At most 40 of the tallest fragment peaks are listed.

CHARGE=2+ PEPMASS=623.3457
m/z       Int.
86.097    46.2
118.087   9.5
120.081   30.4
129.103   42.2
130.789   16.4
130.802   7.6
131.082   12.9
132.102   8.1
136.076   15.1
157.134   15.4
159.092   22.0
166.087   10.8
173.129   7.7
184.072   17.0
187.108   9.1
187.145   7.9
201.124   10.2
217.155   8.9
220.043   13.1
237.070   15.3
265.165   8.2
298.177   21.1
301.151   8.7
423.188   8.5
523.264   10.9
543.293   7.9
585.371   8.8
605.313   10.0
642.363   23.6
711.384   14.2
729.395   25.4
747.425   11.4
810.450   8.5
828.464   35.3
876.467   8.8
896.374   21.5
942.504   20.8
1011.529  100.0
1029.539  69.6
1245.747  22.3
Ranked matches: {"KIWDVSVNSVV": "99%"}
Share of listed intensity explained: 53%; Backbone bonds with an ion: 7 of 10; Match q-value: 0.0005; Source protein: WD repeat-containing protein 1 (WDR1, O75083); Species: Homo sapiens; Observed mass: 1244.677 Da; Order not shown by the fragments: K1-D4
Labelled peaks: imm(L/I) (86.097) | y(1) (118.087) | imm(W) (159.092) | int(VS) (187.108) | y(2) (217.155) | int(SVN) (301.151) | b(4) (543.293) | b(5) (642.363) | b(6)-H2O (711.384) | b(6) (729.395) | b(7)-H2O (810.450) | b(7) (828.464) | b(8) (942.504) | b(9)-H2O (1011.529) | b(9) (1029.539)

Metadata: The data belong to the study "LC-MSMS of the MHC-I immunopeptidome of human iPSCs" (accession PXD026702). The biological material was derived from Homo sapiens. No protease step here; the peptides were measured undigested. The instrument was Q Exactive HF.